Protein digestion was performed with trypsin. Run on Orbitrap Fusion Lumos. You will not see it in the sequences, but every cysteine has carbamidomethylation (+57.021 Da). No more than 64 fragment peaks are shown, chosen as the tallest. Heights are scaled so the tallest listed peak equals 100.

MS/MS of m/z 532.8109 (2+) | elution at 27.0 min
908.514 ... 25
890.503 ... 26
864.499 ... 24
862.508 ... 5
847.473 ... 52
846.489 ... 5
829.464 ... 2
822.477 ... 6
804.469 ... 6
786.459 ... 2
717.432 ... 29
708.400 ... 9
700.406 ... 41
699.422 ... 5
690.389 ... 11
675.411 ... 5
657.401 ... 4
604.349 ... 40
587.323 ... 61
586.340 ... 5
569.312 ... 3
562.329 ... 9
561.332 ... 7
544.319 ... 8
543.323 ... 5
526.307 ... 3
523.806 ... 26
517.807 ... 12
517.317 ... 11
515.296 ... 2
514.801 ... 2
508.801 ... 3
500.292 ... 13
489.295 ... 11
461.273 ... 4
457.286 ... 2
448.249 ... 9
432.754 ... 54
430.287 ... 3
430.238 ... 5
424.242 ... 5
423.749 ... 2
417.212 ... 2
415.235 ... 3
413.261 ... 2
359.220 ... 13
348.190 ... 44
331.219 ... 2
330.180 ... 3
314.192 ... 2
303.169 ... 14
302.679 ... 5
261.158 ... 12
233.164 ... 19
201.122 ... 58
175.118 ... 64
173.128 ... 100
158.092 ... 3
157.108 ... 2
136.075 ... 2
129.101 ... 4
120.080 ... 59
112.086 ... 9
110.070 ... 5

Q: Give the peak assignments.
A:
ion	m/z
y1 +R	175.118
y2 +R	331.219
y3 +V	430.287
y4 +S	517.317
y5 +S	604.349
y5 2+	302.679
y6 +L	717.432
y6 2+	359.220
y7 +F	864.499
y7 2+	432.754
y8 2+ +L	489.295
b2 +SL	201.122
b3 +F	348.190
b4 +L	461.273
b8	890.503
y1-H2O	157.108
y1-NH3	158.092
y2-NH3	314.192
y3-NH3	413.261
y4-NH3	500.292
y5-H2O	586.340
y5-NH3	587.323
y6-H2O	699.422
y6-NH3	700.406
y7-H2O	846.489
y7-NH3	847.473
y7-H2O 2+	423.749
y7-NH3 2+	424.242
b3-H2O	330.180
a2	173.128
a8	862.508
precursor-H2O 2+	523.806
int(LF-CO)	233.164
int(LF)	261.158
int(SSVR)	430.238
imm R-NH3	112.086
imm F	120.080

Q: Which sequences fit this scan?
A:
1. SLFLSSVRR [very strong, 99%]